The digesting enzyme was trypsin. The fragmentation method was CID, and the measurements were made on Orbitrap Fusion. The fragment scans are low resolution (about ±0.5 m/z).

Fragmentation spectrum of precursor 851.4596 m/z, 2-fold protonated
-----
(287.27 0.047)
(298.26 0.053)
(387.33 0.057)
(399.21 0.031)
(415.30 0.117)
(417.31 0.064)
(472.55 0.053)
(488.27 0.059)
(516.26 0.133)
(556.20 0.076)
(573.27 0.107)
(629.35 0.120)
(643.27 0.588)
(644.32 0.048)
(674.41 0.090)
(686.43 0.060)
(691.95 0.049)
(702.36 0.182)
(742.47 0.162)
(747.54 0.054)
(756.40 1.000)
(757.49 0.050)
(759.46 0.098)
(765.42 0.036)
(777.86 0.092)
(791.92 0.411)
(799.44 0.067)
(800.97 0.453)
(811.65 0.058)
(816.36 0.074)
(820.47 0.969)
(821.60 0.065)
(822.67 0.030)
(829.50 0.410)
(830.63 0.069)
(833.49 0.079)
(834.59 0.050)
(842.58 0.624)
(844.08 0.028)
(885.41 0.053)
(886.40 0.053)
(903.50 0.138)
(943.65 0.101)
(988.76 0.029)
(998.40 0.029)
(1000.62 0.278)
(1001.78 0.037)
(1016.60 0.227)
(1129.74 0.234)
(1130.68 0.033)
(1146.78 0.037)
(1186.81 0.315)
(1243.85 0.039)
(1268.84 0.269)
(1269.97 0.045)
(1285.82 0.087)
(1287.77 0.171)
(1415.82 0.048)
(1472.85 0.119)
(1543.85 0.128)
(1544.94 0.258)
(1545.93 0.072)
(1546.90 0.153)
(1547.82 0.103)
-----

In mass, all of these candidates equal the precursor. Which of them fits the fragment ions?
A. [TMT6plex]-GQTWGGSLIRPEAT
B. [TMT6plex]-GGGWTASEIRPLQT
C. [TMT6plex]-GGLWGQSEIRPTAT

[TMT6plex]-GQTWGGSLIRPEAT, labeled A.

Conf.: 0.99
Peak identities: b1 = 287.27 | a2 = 387.33 | y4-H2O = 399.21 | b2 = 415.30 | y4 = 417.31 | y9(2+) = 472.55 | a3 = 488.27 | b3 = 516.26 | y5-NH3 = 556.20 | y5 = 573.27 | b10(2+) = 643.27 | a4 = 674.41 | y6 = 686.43 | b4 = 702.36 | b5-NH3 = 742.47 | b12(2+) = 756.40 | b5 = 759.46 | b13(2+) = 791.92 | b6 = 816.36 | precursor-H2O(2+) = 842.58 | b7-H2O = 885.41 | b7 = 903.50 | y9 = 943.65 | y10 = 1000.62 | y10 iso1 = 1001.78 | b8 = 1016.60 | b9 = 1129.74 | b9 iso1 = 1130.68 | y11 = 1186.81 | b10-NH3 = 1268.84 | b10-NH3 iso1 = 1269.97 | b10 = 1285.82 | y12 = 1287.77 | y13 = 1415.82